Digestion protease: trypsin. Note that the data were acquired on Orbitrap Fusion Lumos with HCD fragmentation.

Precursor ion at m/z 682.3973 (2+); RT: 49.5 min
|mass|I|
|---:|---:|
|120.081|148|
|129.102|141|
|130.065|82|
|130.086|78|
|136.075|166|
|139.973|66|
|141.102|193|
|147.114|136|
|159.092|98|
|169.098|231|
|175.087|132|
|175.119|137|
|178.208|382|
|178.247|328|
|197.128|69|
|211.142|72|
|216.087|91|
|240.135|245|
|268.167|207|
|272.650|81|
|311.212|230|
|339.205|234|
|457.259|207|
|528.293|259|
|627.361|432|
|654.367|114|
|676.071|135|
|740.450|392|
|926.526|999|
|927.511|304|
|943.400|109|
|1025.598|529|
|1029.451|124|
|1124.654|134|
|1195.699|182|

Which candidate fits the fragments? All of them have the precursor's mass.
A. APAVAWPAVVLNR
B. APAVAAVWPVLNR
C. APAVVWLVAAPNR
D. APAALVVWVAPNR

Final answer: C, APAVVWLVAAPNR. b and y ions matched in the spectrum: 7 for A, 7 for B, 12 for C and 6 for D.

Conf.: confident
Labelled peaks: y1 (175.119), y4 (457.259), y5 (528.293), y6 (627.361), y7 (740.450), y8 (926.526), y9 (1025.598), y10 (1124.654), y11 (1195.699), b2 (169.098), b3 (240.135), b4 (339.205), a2 (141.102), a4 (311.212), internal PAV (268.167), imm(W) (159.092)